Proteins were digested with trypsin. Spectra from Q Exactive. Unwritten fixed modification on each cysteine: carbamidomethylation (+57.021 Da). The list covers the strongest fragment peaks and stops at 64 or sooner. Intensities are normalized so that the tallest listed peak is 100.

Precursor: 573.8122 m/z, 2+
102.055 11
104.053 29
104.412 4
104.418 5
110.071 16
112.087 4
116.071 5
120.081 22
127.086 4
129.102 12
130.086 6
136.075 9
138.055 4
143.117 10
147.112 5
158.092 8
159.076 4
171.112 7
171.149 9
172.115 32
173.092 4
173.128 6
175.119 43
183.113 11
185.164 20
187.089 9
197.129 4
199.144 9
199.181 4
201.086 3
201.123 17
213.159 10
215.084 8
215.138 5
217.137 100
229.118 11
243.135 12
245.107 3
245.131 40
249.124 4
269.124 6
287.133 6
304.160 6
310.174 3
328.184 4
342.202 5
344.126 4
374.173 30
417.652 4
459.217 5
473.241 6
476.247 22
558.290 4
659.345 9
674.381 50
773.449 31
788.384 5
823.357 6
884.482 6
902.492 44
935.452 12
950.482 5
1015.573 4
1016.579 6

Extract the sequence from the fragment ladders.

The precursor appears at m/z 573.8122 with charge 2+; its neutral mass is 1145.610 Da.

y series, C-terminal end first, starting from the mass of water plus a proton (19.018):
y1 175.119: +156.101 = R
y2 304.160: +129.041 = E
y4 476.247: +172.087 = a gap consistent with A + T
y6 674.381: +198.134 = tentatively V + V
y7 773.449: +99.068 = V
y8 902.492: +129.043 = E
y9 1015.573: +113.081 = L/I
Remainder from the last y ion to MH+: 131.04 = M

The b series is read from the N-terminus and starts from a proton (1.007):
b2 245.131: +244.124 = a gap consistent with F + P, or L/I + M
b3 374.173: +129.042 = E
b4 473.241: +99.068 = V

What the steps support is MLEV[gap 198.134][gap 172.087]ER; they leave the rest open. I and L are not distinguished.

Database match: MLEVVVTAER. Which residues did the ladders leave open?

VV weighs 198.137, for the gap of 198.134.
TA weighs 172.085, for the gap of 172.087.
Its calculated mass is 1145.611 Da, and the precursor gives 1145.610.

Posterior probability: 99%
Assignments:
- 175.12: y(1)
- 304.16: y(2)
- 476.25: y(4)
- 674.38: y(6)
- 773.45: y(7)
- 902.49: y(8)
- 1015.57: y(9)
- 245.13: b(2)
- 374.17: b(3)
- 473.24: b(4)
- 158.09: y(1)-NH3
- 287.13: y(2)-NH3
- 459.22: y(4)-NH3
- 558.29: y(5)-NH3
- 884.48: y(8)-H2O
- 217.14: a(2)
- 171.15: internal-VV-CO
- 173.09: internal-TA
- 173.13: internal-VT-CO
- 183.11: internal-VT-H2O
- 199.14: internal-VV
- 201.09: internal-AE
- 201.12: internal-VT
- 215.14: internal-LE-CO
- 229.12: internal-EV
- 243.14: internal-LE
- 310.17: internal-EVV-H2O
- 328.18: internal-EVV
- 342.20: internal-LEV
- 102.06: E immonium
- 104.05: M immonium
- 112.09: R-NH3 immonium